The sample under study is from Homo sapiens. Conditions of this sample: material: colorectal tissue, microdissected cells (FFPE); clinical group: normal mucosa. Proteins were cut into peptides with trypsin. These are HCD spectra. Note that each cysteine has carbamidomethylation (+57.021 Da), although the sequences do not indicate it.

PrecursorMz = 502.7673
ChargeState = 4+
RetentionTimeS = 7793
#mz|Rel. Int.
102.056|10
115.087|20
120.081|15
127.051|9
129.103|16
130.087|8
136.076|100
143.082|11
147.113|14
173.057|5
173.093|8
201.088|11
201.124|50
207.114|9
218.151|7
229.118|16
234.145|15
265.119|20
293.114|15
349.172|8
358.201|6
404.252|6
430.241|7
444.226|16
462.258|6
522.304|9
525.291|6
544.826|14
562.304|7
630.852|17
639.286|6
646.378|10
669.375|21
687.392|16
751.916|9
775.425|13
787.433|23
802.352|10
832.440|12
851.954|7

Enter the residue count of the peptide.
The peptide is 19 residues long.

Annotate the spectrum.
102.056 imm(E)
115.087 a2
129.103 y1-H2O
130.087 y1-NH3
136.076 imm(Y)
143.082 b2
147.113 y1
173.057 internal-GD
173.093 internal-EA-CO
201.088 internal-EA
201.124 y2-NH3
218.151 y2
229.118 internal-LD
265.119 internal-YE-CO
293.114 internal-YE
358.201 y7-H2O 2+
404.252 y4
525.291 y15 3+
544.826 y10 2+
630.852 y12 2+
687.392 y13 2+
751.916 y14 2+
787.433 y15 2+
851.954 y16 2+

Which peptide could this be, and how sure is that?
#1 AAYEAELGDARKTLDSVAK	99%

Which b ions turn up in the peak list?
b2.